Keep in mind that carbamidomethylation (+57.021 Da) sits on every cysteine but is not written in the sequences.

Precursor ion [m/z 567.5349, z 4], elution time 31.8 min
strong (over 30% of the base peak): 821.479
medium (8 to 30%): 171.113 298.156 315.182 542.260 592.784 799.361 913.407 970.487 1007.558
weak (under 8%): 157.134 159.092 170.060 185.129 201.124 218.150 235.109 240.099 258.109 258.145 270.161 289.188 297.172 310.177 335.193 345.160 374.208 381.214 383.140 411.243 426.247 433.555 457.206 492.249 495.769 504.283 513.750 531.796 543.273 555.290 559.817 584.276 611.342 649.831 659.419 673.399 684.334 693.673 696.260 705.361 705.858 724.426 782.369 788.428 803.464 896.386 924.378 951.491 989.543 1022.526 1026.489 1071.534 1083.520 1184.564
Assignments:
m/z 913.407: y8
m/z 171.113: b2
m/z 799.361: y7
m/z 970.487: b9
m/z 592.784: y11^2
m/z 542.260: y10^2
m/z 457.206: y8^2
m/z 1083.520: y10
m/z 684.334: y6
m/z 896.386: y8-NH3
m/z 426.247: y4
m/z 513.750: y9^2
m/z 289.188: y3
m/z 555.290: y5
m/z 1184.564: y11
m/z 218.150: y2
m/z 1026.489: y9
m/z 584.276: y11-NH3^2
m/z 201.124: y2-NH3
Leading candidate: GLEQLKADDLTGINDEEHAAK, 0.99
Chemical formula: C95H155N27O37; Matched intensity: 29%; Bond coverage: 12 of 20; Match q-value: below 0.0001; Neutral mass: 2266.110 Da; Residues the ladder does not order: G1-L2, E3-D9, A20-K21
Another precursor seems to contribute: KWPLYLSTK (2+), giving b2 315.182, y3 335.193, y5 611.342, y6 724.426, y7 821.479, b8 989.543, y8 1007.558

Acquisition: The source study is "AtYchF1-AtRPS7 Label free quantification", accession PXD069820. Sample source (organism): Arabidopsis thaliana. Experimental condition: material: whole seedlings; time: 11 days old. The digestion used trypsin. The instrument in this experiment was Orbitrap Fusion Lumos; ions were fragmented by HCD.